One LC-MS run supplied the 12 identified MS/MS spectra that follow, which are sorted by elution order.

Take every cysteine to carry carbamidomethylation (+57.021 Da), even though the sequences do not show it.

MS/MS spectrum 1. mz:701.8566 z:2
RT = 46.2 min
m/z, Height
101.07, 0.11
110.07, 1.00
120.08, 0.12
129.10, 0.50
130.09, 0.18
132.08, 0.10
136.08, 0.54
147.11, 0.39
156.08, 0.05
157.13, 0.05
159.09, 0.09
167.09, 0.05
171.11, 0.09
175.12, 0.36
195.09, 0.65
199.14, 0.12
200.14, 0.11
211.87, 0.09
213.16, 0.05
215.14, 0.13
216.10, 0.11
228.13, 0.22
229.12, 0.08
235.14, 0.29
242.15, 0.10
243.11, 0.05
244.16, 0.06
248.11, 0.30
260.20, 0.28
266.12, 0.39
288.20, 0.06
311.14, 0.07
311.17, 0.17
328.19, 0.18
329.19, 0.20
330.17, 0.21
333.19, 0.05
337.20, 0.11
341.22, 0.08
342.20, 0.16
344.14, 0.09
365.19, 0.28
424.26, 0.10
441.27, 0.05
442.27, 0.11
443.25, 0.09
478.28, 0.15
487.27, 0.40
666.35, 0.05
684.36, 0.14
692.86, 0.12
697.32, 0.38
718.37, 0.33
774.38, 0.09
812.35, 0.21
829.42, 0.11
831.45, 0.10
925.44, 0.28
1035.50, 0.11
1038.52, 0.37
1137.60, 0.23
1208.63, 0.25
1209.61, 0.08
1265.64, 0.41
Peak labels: 175.12 y1 +R, 697.32 y6, 812.35 y7 +D, 925.44 y8 +I, 1038.52 y9 +L, 1137.60 y10 +V, 1208.63 y11 +A, 1265.64 y12 +G, 195.09 b2 +HG, 266.12 b3 +A, 365.19 b4 +V, 478.28 b5 +L, 248.11 b3-H2O, 167.09 a2, 337.20 a4, 692.86 precursor-H2O²⁺, 171.11 internal-AV, 213.16 internal-VL, 228.13 internal-GAV, 229.12 internal-ID, 341.22 internal-GAVL, 342.20 internal-LID, 441.27 internal-VLID, 110.07 Imm-H, 136.08 Imm-Y
Best hit: HGAVLIDNSSAYR, 99%
Modifications: none
Chemical formula: C60H95N19O20
Bonds covered: 8 of 12

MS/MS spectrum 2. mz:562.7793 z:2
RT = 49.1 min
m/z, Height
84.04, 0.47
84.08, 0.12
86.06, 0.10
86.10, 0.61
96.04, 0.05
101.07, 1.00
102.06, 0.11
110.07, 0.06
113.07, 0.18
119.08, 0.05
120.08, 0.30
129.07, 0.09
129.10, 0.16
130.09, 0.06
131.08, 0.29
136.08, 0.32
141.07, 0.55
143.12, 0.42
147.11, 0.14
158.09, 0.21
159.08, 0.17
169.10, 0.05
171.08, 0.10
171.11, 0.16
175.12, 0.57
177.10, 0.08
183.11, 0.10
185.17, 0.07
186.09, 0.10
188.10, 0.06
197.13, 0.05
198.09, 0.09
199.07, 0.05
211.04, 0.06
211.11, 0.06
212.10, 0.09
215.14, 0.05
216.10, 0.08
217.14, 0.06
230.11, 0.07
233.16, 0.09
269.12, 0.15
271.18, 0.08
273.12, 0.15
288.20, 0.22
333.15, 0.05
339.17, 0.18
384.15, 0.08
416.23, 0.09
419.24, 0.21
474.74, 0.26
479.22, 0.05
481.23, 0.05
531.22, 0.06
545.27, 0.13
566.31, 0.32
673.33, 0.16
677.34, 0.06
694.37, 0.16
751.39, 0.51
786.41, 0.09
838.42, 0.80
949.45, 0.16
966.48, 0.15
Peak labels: 175.12 y1 +R, 288.20 y2 +I, 419.24 y3 +M, 566.31 y4 +F, 694.37 y5 +Q, 751.39 y6 +G, 838.42 y7 +S, 966.48 y8 +Q, 159.08 b2 +GT, 158.09 y1-NH3, 271.18 y2-NH3, 677.34 y5-NH3, 949.45 y8-NH3, 474.74 y8-H2O²⁺, 141.07 b2-H2O, 269.12 b3-H2O, 131.08 a2, 186.09 internal-GQ, 188.10 internal-QS-CO, 198.09 internal-QS-H2O, 212.10 internal-TQ-H2O, 216.10 internal-QS, 230.11 internal-TQ, 273.12 internal-QSG, 333.15 internal-GQF, 84.04 Imm-Q-NH3, 86.10 Imm-L/I, 101.07 Imm-Q, 120.08 Imm-F
Best hit: GTQSGQFMIR, 99%
Modifications: none
Chemical formula: C47H77N15O15S
Bonds covered: 8 of 9

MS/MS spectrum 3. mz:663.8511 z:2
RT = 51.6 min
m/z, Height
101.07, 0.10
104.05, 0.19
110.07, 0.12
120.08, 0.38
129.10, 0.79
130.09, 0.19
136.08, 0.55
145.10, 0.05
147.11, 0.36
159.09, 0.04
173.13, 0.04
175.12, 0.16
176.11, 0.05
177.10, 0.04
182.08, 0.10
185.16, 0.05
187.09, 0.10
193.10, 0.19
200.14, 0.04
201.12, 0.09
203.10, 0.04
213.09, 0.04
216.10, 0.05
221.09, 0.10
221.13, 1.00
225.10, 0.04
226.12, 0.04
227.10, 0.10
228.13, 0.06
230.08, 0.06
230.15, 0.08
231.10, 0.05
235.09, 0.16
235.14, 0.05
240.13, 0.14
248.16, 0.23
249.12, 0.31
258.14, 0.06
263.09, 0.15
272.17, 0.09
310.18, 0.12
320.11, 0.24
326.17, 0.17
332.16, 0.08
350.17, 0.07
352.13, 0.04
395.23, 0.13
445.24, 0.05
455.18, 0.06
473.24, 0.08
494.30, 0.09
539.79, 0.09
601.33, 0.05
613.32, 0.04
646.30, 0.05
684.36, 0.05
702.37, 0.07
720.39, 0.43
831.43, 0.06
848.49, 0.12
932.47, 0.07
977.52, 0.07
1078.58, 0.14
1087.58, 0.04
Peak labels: 147.11 y1 +K, 248.16 y2 +T, 395.23 y3 +F, 494.30 y4 +V, 720.39 y6 +PE, 848.49 y7 +K, 977.52 y8 +E, 1078.58 y9 +T, 539.79 y9²⁺, 613.32 y10²⁺ +F, 249.12 b2 +TF, 350.17 b3 +T, 932.47 b8, 129.10 y1-H2O, 130.09 y1-NH3, 230.15 y2-H2O, 702.37 y6-H2O, 332.16 b3-H2O, 221.13 a2, 203.10 internal-TE-CO, 213.09 internal-TE-H2O, 227.10 internal-PE, 231.10 internal-TE, 240.13 internal-EK-H2O, 258.14 internal-EK, 326.17 internal-PEV, 473.24 internal-PEVF, 120.08 Imm-F
Best hit: TFTEKPEVFTK, 99%
Modifications: none
Chemical formula: C62H95N13O19
Bonds covered: 9 of 10

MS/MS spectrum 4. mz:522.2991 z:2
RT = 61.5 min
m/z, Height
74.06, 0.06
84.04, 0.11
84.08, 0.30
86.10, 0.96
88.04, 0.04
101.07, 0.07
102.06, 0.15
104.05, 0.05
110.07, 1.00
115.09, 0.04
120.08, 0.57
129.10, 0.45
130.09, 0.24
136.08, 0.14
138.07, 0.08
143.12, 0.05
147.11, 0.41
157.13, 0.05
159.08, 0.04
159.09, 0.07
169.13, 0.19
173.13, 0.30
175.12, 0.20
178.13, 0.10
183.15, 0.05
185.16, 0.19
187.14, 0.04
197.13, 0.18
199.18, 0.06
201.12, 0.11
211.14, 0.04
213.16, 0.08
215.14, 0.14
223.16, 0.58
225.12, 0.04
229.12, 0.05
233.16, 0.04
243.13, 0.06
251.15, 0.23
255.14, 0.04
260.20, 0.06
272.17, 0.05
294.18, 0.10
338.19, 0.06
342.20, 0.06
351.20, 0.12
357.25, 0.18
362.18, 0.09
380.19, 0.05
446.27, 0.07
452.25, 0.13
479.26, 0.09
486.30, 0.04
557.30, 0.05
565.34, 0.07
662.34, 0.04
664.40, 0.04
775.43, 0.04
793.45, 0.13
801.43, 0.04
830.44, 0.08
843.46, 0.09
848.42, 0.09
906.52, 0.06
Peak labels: 147.11 y1 +K, 294.18 y2 +F, 351.20 y3 +G, 452.25 y4 +T, 565.34 y5 +L, 664.40 y6 +V, 793.45 y7 +E, 906.52 y8 +I, 251.15 b2 +HI, 380.19 b3 +E, 479.26 b4 +V, 129.10 y1-H2O, 130.09 y1-NH3, 775.43 y7-H2O, 362.18 b3-H2O, 338.19 b6-H2O²⁺, 223.16 a2, 159.08 internal-TG, 185.16 internal-VL-CO, 187.14 internal-LT-CO, 197.13 internal-LT-H2O, 201.12 internal-EV-CO, 213.16 internal-VL, 215.14 internal-LT, 225.12 internal-IE-H2O, 229.12 internal-EV, 243.13 internal-IE, 342.20 internal-IEV, 74.06 Imm-T, 84.04 Imm-E-H2O, 84.08 Imm-K-NH3, 86.10 Imm-L/I, 102.06 Imm-E, 110.07 Imm-H, 120.08 Imm-F
Best hit: HIEVLTGFK, 99%
Modifications: none
Chemical formula: C49H78N12O13
Bonds covered: 8 of 8

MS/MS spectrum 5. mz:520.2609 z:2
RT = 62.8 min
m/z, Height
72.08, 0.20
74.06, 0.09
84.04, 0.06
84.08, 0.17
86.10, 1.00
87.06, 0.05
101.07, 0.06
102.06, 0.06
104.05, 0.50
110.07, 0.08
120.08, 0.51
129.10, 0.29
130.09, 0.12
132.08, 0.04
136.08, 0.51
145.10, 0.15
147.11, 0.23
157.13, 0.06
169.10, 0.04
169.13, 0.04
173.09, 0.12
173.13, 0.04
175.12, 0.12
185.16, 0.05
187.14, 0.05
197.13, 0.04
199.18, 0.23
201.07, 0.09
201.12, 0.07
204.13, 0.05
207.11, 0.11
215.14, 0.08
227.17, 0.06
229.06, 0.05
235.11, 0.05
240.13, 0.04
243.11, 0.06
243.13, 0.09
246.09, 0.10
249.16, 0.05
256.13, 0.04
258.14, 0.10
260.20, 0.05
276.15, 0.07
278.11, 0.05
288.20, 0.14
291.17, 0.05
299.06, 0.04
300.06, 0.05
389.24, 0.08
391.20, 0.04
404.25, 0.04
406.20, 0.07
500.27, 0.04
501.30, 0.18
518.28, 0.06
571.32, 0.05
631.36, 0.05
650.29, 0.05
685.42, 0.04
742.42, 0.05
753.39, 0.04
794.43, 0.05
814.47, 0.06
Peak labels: 147.11 y1 +K, 276.15 y2 +E, 389.24 y3 +I, 518.28 y4 +E, 631.36 y5 +L, 794.43 y6 +Y, 246.09 b2 +MN, 129.10 y1-H2O, 130.09 y1-NH3, 258.14 y2-H2O, 500.27 y4-H2O, 229.06 b2-NH3, 215.14 internal-LE-CO, 243.13 internal-LE, 278.11 internal-NY, 391.20 internal-NYL, 406.20 internal-YLE, 84.04 Imm-E-H2O, 84.08 Imm-K-NH3, 86.10 Imm-L/I, 87.06 Imm-N, 102.06 Imm-E, 104.05 Imm-M, 136.08 Imm-Y
Best hit: MNYLEIEK, 99%
Modifications: none
Chemical formula: C46H74N10O15S
Bonds covered: 6 of 7

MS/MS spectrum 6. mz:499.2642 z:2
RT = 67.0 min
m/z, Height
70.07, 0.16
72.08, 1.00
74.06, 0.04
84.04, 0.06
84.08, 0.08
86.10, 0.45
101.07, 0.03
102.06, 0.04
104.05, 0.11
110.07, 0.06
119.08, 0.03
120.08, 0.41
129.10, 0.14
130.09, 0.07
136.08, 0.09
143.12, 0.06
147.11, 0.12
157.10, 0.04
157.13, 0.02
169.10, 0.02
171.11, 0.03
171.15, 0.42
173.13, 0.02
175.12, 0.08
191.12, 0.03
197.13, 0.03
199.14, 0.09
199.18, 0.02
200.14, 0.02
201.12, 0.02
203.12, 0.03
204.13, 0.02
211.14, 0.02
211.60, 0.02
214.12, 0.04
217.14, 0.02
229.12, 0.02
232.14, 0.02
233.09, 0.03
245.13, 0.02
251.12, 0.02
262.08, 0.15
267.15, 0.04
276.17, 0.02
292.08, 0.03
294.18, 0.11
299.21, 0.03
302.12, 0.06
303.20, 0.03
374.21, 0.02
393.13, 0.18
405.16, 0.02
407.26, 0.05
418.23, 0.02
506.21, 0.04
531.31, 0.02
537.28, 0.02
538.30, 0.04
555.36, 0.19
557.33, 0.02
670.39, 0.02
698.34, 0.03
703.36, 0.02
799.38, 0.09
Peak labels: 147.11 y1 +K, 294.18 y2 +F, 407.26 y3 +I, 538.30 y4 +M, 698.34 y5 +C, 799.38 y6 +T, 199.14 b2 +VV, 129.10 y1-H2O, 130.09 y1-NH3, 276.17 y2-H2O, 171.15 a2, 173.13 internal-VT-CO, 201.12 internal-VT, 217.14 internal-MI-CO, 245.13 internal-MI, 262.08 internal-TC, 292.08 internal-CM, 393.13 internal-TCM, 405.16 internal-CMI, 506.21 internal-TCMI, 72.08 Imm-V, 74.06 Imm-T, 84.08 Imm-K-NH3, 86.10 Imm-L/I, 104.05 Imm-M, 120.08 Imm-F
Best hit: VVTCMIFK, 99%
Modifications: only the fixed ones
Chemical formula: C45H76N10O11S2
Bonds covered: 6 of 7

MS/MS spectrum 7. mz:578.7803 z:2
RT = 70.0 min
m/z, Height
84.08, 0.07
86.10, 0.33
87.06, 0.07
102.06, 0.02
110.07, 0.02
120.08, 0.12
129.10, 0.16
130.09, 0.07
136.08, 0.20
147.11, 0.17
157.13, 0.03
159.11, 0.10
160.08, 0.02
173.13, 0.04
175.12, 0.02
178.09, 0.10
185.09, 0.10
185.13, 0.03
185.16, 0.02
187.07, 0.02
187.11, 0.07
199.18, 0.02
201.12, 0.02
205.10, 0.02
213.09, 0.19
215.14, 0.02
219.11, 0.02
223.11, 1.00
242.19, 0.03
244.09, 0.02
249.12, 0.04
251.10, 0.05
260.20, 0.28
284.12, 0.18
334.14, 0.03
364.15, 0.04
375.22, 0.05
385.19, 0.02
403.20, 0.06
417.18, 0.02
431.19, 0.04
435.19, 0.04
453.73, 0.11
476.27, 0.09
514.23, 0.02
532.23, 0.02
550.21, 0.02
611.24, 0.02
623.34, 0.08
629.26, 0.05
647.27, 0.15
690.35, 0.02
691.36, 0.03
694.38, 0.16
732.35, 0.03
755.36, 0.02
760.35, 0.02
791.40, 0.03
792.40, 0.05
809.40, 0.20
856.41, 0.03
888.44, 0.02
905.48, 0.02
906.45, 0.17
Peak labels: 147.11 y1 +K, 260.20 y2 +L, 375.22 y3 +D, 476.27 y4 +T, 623.34 y5 +F, 694.38 y6 +A, 809.40 y7 +D, 906.45 y8 +P, 453.73 y8²⁺, 251.10 b2 +SY, 129.10 y1-H2O, 130.09 y1-NH3, 242.19 y2-H2O, 791.40 y7-H2O, 888.44 y8-H2O, 223.11 a2, 185.09 internal-PD-CO, 187.07 internal-DA, 213.09 internal-PD, 219.11 internal-AF, 249.12 internal-FT, 284.12 internal-PDA, 334.14 internal-DAF, 364.15 internal-FTD, 431.19 internal-PDAF, 435.19 internal-DAFT, 647.27 internal-PDAFTD, 84.08 Imm-K-NH3, 86.10 Imm-L/I, 120.08 Imm-F, 136.08 Imm-Y
Best hit: SYPDAFTDLK, 99%
Modifications: none
Chemical formula: C53H77N11O18
Bonds covered: 8 of 9

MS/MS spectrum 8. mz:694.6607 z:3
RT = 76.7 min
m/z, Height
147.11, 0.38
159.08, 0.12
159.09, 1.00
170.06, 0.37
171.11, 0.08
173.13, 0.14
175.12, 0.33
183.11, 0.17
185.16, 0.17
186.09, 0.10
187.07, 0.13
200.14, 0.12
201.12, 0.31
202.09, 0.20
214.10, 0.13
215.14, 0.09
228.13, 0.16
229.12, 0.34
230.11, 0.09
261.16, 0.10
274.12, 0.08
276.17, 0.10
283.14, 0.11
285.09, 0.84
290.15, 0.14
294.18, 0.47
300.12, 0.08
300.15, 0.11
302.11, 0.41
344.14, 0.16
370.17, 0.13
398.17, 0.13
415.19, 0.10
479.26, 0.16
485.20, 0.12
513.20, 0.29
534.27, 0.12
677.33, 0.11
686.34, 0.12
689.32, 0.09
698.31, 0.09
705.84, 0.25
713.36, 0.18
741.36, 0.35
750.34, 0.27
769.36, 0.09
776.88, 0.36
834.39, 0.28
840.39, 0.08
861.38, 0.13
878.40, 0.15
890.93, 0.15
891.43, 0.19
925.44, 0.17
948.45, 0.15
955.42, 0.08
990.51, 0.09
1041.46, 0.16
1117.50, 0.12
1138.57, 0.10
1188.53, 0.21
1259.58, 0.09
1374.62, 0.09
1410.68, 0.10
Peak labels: 147.11 y1 +K, 294.18 y2 +F, 479.26 y4 +GQ, 713.36 y6 +YA, 925.44 y8 +PD, 1138.57 y10 +GR, 677.33 y12²⁺ +SQ, 1410.68 y13 +G, 705.84 y13²⁺, 741.36 y14²⁺ +A, 776.88 y15²⁺ +A, 834.39 y16²⁺ +D, 890.93 y17²⁺ +L, 948.45 y18²⁺ +D, 302.11 b2 +WD, 276.17 y2-H2O, 274.12 a2, 300.15 internal-LDA, 344.14 internal-DLD, 159.09 Imm-W, 891.43 y17²⁺ M+1
Best hit: WDLDAAGSQGRPDYAGQFK, 99%
Modifications: none
Chemical formula: C92H132N26O30
Bonds covered: 13 of 18

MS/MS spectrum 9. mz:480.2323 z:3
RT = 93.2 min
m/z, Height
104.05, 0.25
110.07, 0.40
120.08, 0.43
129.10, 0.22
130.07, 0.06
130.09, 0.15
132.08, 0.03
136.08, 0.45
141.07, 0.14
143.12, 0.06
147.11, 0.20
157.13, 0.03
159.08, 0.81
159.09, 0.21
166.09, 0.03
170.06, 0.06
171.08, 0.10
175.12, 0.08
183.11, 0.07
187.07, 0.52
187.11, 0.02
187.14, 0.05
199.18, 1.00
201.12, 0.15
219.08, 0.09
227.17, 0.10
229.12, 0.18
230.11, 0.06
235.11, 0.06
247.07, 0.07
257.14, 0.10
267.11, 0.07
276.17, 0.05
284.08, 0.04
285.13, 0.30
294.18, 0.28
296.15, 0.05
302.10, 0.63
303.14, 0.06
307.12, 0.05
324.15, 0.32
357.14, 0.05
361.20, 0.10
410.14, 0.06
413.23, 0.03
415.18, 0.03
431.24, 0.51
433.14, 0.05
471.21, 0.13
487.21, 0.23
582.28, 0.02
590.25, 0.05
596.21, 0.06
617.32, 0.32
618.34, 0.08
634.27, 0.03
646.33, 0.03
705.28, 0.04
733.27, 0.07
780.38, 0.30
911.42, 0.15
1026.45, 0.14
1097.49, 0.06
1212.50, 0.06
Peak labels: 147.11 y1 +K, 294.18 y2 +F, 431.24 y3 +H, 617.32 y4 +W, 780.38 y5 +Y, 911.42 y6 +M, 1026.45 y7 +D, 1097.49 y8 +A, 1212.50 y9 +D, 227.17 b2 +LI, 129.10 y1-H2O, 130.09 y1-NH3, 276.17 y2-H2O, 413.23 y3-H2O, 199.18 a2, 159.08 internal-DA-CO, 187.07 internal-DA, 201.12 internal-ID-CO, 219.08 internal-DM-CO, 229.12 internal-ID, 247.07 internal-DM, 257.14 internal-HF-CO, 285.13 internal-HF, 296.15 internal-WH-CO, 302.10 internal-DAD, 324.15 internal-WH, 410.14 internal-DMY, 415.18 internal-IDAD, 433.14 internal-DADM, 471.21 internal-WHF, 487.21 internal-YWH, 634.27 internal-YWHF, 104.05 Imm-M, 110.07 Imm-H, 120.08 Imm-F, 136.08 Imm-Y, 159.09 Imm-W
Best hit: LIDADMYWHFK, 99%
Modifications: none
Chemical formula: C69H95N15O17S
Bonds covered: 9 of 10

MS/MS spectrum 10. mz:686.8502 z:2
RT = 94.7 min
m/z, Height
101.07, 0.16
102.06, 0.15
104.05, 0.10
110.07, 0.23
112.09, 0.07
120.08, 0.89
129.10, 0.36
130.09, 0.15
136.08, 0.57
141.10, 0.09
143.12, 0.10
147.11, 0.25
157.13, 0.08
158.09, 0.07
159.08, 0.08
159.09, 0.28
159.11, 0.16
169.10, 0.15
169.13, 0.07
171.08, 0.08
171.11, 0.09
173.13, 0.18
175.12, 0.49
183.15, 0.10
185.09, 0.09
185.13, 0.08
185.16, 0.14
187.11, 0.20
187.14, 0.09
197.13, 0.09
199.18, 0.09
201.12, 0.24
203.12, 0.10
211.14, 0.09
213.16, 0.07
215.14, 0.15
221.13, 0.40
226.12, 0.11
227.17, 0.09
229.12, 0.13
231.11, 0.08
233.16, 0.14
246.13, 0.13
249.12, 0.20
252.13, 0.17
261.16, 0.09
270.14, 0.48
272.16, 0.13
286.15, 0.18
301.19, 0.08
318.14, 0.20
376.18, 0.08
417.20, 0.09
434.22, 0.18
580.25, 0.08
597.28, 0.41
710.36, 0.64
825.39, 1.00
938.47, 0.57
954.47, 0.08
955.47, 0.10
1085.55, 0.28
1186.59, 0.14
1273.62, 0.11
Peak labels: 175.12 y1 +R, 434.22 y3 +MQ, 597.28 y4 +Y, 710.36 y5 +I, 825.39 y6 +D, 938.47 y7 +I, 1085.55 y8 +F, 1186.59 y9 +T, 1273.62 y10 +S, 187.11 b2 +VS, 158.09 y1-NH3, 580.25 y4-NH3, 169.10 b2-H2O, 270.14 b3-H2O, 159.11 a2, 201.12 internal-ID-CO, 221.13 internal-TF-CO, 229.12 internal-ID, 231.11 internal-TF-H2O, 249.12 internal-TF, 376.18 internal-FID, 101.07 Imm-Q, 104.05 Imm-M, 112.09 Imm-R-NH3, 120.08 Imm-F, 136.08 Imm-Y
Best hit: VSTFIDIYMQR, 99%
Modifications: none
Chemical formula: C62H97N15O18S
Bonds covered: 9 of 10

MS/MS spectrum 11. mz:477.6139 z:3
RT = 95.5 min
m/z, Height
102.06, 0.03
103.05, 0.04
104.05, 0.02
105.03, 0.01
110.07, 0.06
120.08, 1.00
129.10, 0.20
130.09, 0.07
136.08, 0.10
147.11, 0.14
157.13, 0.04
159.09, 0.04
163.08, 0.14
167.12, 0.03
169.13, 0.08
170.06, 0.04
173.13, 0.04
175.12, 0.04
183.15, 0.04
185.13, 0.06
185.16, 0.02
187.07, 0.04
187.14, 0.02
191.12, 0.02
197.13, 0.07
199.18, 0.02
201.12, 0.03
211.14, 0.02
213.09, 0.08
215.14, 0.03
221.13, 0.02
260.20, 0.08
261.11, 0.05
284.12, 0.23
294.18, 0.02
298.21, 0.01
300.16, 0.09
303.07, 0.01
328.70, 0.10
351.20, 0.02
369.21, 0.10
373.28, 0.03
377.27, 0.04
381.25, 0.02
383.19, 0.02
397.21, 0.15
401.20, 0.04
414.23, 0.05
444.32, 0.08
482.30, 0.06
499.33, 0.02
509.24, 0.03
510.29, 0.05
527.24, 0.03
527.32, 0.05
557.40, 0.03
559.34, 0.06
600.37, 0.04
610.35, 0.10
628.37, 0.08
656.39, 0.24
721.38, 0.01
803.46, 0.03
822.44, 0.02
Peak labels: 147.11 y1 +K, 260.20 y2 +L, 373.28 y3 +L, 187.14 y3²⁺, 444.32 y4 +A, 559.34 y5 +D, 656.39 y6 +P, 328.70 y6²⁺, 803.46 y7 +F, 414.23 b4, 527.32 b5 +L, 628.37 b6 +T, 129.10 y1-H2O, 130.09 y1-NH3, 211.14 b2-NH3, 397.21 b4-NH3, 510.29 b5-NH3, 610.35 b6-H2O, 499.33 a5, 600.37 a6, 157.13 internal-AL-CO, 185.13 internal-AL, 187.07 internal-GE, 197.13 internal-LT-H2O, 213.09 internal-PD, 215.14 internal-LT, 284.12 internal-PDA, 298.21 internal-ALL, 300.16 internal-GEL, 401.20 internal-GELT, 102.06 Imm-E, 120.08 Imm-F
Best hit: KVGELTFPDALLK, 99%
Modifications: none
Chemical formula: C67H111N15O19
Bonds covered: 9 of 12

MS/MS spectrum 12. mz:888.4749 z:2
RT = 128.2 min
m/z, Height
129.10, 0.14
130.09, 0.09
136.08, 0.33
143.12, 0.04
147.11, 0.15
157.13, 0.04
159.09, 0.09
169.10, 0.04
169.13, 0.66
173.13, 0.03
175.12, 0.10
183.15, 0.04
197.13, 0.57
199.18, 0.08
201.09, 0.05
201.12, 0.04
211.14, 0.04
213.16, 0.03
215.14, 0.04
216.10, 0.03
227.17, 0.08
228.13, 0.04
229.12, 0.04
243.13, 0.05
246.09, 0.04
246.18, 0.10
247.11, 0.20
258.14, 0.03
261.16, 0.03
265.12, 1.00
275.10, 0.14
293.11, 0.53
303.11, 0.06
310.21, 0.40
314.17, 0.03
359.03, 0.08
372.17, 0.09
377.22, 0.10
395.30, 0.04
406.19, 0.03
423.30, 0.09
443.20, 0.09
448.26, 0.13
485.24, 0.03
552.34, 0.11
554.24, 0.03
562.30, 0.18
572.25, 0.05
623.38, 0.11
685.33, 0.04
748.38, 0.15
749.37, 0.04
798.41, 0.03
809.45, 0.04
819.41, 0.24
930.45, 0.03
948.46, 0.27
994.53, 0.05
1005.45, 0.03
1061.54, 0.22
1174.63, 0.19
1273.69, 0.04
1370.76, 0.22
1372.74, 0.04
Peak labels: 147.11 y1 +K, 246.18 y2 +V, 377.22 y3 +M, 448.26 y4 +A, 562.30 y5 +N, 748.38 y6 +W, 819.41 y7 +A, 948.46 y8 +E, 1061.54 y9 +L, 1174.63 y10 +L, 1273.69 y11 +V, 1370.76 y12 +P, 293.11 b2 +EY, 406.19 b3 +L, 129.10 y1-H2O, 130.09 y1-NH3, 930.45 y8-H2O, 275.10 b2-H2O, 485.24 b4-H2O, 265.12 a2, 169.13 internal-PV-CO, 183.15 internal-LP-CO, 197.13 internal-PV, 199.18 internal-LL-CO, 201.09 internal-EA, 211.14 internal-LP, 213.16 internal-VL, 215.14 internal-LE-CO, 227.17 internal-LL, 243.13 internal-LE, 310.21 internal-LPV, 314.17 internal-LEA, 372.17 internal-AWN, 423.30 internal-LPVL, 443.20 internal-AWNA, 552.34 internal-PVLLE, 623.38 internal-PVLLEA, 136.08 Imm-Y, 159.09 Imm-W
Best hit: EYLPVLLEAWNAMVK, 99%
Modifications: none
Chemical formula: C84H130N18O22S
Bonds covered: 13 of 14

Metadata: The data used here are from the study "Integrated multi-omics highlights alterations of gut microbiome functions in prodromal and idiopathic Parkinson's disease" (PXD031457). The sample: organism: human gut metagenome; material: feces. Protease used: trypsin. Measured on Q Exactive HF.